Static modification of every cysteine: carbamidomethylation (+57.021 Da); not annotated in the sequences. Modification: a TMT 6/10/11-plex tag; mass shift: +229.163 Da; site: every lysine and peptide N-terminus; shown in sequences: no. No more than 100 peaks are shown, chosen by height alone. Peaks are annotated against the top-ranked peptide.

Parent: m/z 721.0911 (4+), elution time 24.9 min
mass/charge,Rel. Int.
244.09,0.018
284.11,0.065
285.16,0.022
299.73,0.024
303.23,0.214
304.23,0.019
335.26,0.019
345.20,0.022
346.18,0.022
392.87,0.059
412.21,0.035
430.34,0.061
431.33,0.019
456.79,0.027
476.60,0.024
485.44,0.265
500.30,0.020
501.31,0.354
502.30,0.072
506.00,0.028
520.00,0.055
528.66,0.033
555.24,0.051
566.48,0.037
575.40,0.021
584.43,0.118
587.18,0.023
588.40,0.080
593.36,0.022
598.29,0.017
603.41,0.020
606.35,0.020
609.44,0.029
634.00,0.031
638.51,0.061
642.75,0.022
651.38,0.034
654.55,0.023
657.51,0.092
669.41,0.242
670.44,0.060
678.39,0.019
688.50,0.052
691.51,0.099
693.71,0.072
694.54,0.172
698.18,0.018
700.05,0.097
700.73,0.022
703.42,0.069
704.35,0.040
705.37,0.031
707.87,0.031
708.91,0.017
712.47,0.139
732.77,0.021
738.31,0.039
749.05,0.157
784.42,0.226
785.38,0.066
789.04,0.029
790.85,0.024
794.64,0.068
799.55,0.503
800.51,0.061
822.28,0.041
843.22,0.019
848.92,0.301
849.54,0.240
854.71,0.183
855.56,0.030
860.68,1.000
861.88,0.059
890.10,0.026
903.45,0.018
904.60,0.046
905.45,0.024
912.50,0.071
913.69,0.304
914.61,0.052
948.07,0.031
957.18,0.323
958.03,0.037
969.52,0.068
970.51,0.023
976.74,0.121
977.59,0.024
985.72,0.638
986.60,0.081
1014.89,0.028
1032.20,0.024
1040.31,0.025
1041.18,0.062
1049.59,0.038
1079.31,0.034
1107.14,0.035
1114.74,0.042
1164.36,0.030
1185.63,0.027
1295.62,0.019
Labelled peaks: 303.23 is y2 +QR | 555.24 is y4 +HD | 691.51 is y11^2 | 749.05 is y12^2 +D | 799.55 is y13^2 +T | 848.92 is y14^2 +V | 913.69 is y15^2 +E | 957.18 is y16^2 +S | 985.72 is y17^2 +G | 657.51 is y17^3 | 1049.59 is y18^2 +Q | 700.05 is y18^3 | 1107.14 is y19^2 +D | 430.34 is b2 +AE | 501.31 is b3 +A | 669.41 is b5 +PA | 784.42 is b6 +D | 912.50 is b7 +Q | 969.52 is b8 +G | 485.44 is b8^2 | 1185.63 is b10 +SE | 1114.74 is b19^2 | 860.68 is b22^3 +VHD | 976.74 is y17-18^2 | 431.33 is b2 13C | 502.30 is b3 13C | 670.44 is b5 13C | 785.38 is b6 13C | 970.51 is b8 13C
Top candidate: AEAPADQGSEVTDNQREEAVHDQR [high, 99%]
Chemical formula: C113[13C]4H186N37[15N]O47
Calculated monoisotopic mass: 2880.3437 Da
Error: -2.9 ppm
Matched intensity: 64%
Bond coverage: 14 of 23
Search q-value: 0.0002
Measured neutral mass: 2880.335 Da

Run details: The sample was prepared from Homo sapiens. Experimental condition: fraction: 2. The protein sample was treated with trypsin for digestion. The measurements used Orbitrap Fusion Lumos as the mass spectrometer and CID for fragmentation. The fragment scans are low resolution (about ±0.5 m/z).